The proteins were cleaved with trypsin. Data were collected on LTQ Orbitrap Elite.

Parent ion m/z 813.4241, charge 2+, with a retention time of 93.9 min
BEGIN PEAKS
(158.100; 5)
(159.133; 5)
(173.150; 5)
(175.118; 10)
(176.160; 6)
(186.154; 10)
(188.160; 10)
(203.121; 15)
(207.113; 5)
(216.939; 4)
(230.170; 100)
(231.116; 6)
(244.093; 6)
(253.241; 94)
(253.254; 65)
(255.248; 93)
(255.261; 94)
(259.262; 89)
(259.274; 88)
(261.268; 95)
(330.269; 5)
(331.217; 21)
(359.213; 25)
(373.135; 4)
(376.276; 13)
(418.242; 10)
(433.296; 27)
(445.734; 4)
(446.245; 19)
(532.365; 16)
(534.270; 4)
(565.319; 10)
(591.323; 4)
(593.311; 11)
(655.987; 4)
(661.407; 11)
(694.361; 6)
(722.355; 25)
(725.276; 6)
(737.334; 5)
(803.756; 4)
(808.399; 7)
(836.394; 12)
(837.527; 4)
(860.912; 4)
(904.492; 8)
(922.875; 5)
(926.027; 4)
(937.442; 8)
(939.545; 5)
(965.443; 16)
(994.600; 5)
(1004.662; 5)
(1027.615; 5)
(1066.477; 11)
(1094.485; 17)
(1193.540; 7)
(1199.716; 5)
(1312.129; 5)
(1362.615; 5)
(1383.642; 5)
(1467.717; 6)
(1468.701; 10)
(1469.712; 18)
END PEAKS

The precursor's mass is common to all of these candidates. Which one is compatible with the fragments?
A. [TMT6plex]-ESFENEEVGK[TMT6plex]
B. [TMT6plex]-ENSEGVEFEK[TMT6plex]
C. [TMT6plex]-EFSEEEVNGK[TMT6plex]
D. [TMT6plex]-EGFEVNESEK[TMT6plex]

A, [TMT6plex]-ESFENEEVGK[TMT6plex]. A count of matched b and y ions gives 13 for A, 2 for B, 7 for C and 2 for D.

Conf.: 99%
Assignments: 230.170 = cleaved tag | 331.217 = a1+ | 359.213 = b1+ | 373.135 = int. ENE | 376.276 = y1+ | 433.296 = y2+ | 446.245 = b2+ | 532.365 = y3+ | 565.319 = a3+ | 593.311 = b3+ | 661.407 = y4+ | 694.361 = a4+ | 722.355 = b4+ | 808.399 = a5+ | 836.394 = b5+ | 904.492 = y6+ | 937.442 = a6+ | 965.443 = b6+ | 1094.485 = b7+ | 1193.540 = b8+